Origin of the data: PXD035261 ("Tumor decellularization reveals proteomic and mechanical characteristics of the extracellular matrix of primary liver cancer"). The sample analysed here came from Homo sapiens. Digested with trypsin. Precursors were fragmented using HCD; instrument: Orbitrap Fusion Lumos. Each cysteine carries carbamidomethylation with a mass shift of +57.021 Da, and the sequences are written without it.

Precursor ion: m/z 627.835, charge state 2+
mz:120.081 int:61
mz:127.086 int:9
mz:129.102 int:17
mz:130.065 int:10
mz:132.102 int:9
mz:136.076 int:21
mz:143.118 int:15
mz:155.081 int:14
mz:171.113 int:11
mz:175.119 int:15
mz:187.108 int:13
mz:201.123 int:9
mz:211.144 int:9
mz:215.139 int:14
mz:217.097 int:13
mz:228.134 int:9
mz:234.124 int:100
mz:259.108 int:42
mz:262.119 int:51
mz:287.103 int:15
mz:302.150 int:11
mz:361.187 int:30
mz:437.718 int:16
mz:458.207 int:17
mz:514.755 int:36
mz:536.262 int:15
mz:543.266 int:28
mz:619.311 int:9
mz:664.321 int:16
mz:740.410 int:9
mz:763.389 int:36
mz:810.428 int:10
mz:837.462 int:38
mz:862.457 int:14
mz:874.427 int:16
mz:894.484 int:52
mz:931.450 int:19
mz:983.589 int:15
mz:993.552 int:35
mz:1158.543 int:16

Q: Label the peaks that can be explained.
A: 234.12: a2 | 120.08: F immonium | 894.48: y8 | 262.12: b2 | 837.46: y7 | 993.55: y9 | 361.19: b3 | 155.08: GP internal | 740.41: y6 | 127.09: GP-28 internal | 228.13: QV internal | 132.10: y1

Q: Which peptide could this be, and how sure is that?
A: NFVGPPHFQVI (prob. 0.99)